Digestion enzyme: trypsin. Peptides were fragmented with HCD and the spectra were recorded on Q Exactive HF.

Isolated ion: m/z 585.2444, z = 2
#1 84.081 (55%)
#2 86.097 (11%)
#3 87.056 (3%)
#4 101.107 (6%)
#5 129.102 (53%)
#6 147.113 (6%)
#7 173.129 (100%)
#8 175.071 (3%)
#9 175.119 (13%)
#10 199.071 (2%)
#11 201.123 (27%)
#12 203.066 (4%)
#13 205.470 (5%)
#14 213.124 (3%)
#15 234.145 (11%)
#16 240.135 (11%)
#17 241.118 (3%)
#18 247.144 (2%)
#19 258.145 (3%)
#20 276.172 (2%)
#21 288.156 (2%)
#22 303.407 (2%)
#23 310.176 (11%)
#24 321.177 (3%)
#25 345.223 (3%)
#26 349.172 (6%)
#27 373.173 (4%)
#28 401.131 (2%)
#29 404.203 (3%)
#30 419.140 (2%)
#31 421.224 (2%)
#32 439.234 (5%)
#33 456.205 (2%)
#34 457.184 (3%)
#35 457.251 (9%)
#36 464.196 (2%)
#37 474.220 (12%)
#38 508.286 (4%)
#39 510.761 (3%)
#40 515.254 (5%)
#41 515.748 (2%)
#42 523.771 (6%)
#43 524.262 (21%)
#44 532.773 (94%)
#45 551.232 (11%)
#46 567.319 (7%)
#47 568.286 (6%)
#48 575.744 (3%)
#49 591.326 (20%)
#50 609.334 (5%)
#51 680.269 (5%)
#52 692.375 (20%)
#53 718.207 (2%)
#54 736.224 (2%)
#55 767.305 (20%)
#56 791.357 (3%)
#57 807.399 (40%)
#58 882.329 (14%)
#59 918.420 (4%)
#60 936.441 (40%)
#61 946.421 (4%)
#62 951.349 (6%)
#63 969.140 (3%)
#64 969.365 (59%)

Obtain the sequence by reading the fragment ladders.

For the precursor at m/z 585.2444 in charge state 2+, the neutral mass is 1168.474 Da.

y series, read from the C-terminus, starting from water plus a proton (19.018):
y1 147.113: +128.095 = K
y2 234.145: +87.032 = S
y3 349.172: +115.027 = D
y4 464.196: +115.024 = D
y5 551.232: +87.036 = S
y6 680.269: +129.037 = E
y7 767.305: +87.036 = S
y8 882.329: +115.024 = D
y9 969.365: +87.036 = S
Interval from the last y ion to the full peptide (MH+): 200.12 = a gap, perhaps L/I + S, or T + V

Series: b; read from: N-terminus; start: a proton (1.007):
b2 201.123: +200.116 = a gap, perhaps L/I + S, or T + V
b3 288.156: +87.033 = S

From these steps alone: <gap 200.116>SDSESDDSK.

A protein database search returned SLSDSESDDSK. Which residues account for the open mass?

The gap of 200.116 is SL, calculated 200.116.
The peptide's calculated mass is 1168.473 Da.

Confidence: firm
Assignments: 173.129 -> a2 | 969.365 -> y9 | 84.081 -> immonium K-NH3 | 129.102 -> y1-H2O | 201.123 -> b2 | 767.305 -> y7 | 882.329 -> y8 | 86.097 -> immonium L/I | 234.145 -> y2 | 551.232 -> y5 | 101.107 -> immonium K | 349.172 -> y3 | 147.113 -> y1 | 951.349 -> y9-H2O | 680.269 -> y6 | 288.156 -> b3 | 464.196 -> y4 | 419.140 -> int(SDSE)